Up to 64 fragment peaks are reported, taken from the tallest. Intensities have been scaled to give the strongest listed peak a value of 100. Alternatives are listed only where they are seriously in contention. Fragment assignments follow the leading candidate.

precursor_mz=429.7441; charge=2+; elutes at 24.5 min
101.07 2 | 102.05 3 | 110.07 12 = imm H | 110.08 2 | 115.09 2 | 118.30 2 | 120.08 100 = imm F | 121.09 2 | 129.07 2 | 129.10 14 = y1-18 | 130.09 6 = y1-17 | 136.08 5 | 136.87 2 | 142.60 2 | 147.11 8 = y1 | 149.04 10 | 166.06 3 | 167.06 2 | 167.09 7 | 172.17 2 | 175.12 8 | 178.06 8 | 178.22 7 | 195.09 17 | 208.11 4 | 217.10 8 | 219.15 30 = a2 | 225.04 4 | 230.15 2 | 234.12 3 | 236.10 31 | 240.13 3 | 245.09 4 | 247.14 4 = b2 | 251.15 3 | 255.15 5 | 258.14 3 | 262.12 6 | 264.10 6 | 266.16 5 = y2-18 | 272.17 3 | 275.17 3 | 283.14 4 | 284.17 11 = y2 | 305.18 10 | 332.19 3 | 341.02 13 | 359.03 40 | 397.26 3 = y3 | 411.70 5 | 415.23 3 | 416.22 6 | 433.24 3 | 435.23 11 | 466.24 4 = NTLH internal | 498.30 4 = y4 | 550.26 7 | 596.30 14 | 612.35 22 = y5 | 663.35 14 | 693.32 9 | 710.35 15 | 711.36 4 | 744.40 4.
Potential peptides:
- FVNTLHK | near certain
Calculated mass: 857.4759 Da
Precursor error: -2.7 ppm
Explained intensity: 40%
Cleavages seen: 5 of 6
From protein: Solute carrier family 15 member 2 (SLC15A2, Q16348)
Residues: 519-525
Stretches of unproven order: F1-V2

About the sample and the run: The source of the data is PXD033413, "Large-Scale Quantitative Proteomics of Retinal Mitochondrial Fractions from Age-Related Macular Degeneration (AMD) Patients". Species of origin: Homo sapiens. Conditions of this sample: material: retinal pigment epithelium, organelle-enriched fraction; clinical group: no AMD (Minnesota Grading System stage 1). The enzyme used for digestion was trypsin. The mass spectrometer used for acquisition was Orbitrap Fusion Lumos.